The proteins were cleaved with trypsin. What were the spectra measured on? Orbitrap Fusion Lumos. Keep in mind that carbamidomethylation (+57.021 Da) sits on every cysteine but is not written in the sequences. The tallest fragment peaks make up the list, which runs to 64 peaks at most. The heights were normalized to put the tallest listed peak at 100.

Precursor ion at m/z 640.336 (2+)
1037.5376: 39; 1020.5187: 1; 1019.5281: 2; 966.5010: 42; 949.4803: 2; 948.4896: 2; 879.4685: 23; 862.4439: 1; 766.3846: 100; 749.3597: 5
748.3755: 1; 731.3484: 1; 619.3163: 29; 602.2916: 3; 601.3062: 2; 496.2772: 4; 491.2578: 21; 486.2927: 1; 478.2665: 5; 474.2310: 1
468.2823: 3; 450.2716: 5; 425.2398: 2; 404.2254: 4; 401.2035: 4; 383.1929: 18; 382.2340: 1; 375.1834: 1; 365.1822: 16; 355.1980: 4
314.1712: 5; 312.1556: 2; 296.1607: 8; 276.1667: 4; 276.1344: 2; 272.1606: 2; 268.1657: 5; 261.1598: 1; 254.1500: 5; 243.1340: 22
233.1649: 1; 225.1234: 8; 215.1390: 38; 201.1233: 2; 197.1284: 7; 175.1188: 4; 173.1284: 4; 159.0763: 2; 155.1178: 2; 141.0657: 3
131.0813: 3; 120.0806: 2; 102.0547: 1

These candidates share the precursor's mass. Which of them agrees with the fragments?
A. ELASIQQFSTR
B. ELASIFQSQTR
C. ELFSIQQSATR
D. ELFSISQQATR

ELASIFQSQTR, labeled B. Counting the matched b and y ions gives 9 for A, 12 for B, 4 for C and 4 for D.

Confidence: 0.99
Fragment matches:
* 175.1188 = y1
* 276.1667 = y2
* 404.2254 = y3
* 491.2578 = y4
* 619.3163 = y5
* 766.3846 = y6
* 879.4685 = y7
* 966.5010 = y8
* 1037.5376 = y9
* 243.1340 = b2
* 314.1712 = b3
* 401.2035 = b4
* 474.2310 = y4-NH3
* 601.3062 = y5-H2O
* 602.2916 = y5-NH3
* 748.3755 = y6-H2O
* 749.3597 = y6-NH3
* 375.1834 = y6-NH3^2+
* 862.4439 = y7-NH3
* 948.4896 = y8-H2O
* 949.4803 = y8-NH3
* 1019.5281 = y9-H2O
* 1020.5187 = y9-NH3
* 225.1234 = b2-H2O
* 296.1607 = b3-H2O
* 383.1929 = b4-H2O
* 496.2772 = b5-H2O
* 102.0547 = a1
* 215.1390 = a2
* 131.0813 = int(AS-CO)
* 141.0657 = int(AS-H2O)
* 159.0763 = int(AS)
* 173.1284 = int(SI-CO)
* 201.1233 = int(SI)
* 233.1649 = int(IF-CO)
* 254.1500 = int(LAS-H2O)
* 261.1598 = int(IF)
* 272.1606 = int(LAS)
* 276.1344 = int(FQ)
* 120.0806 = imm F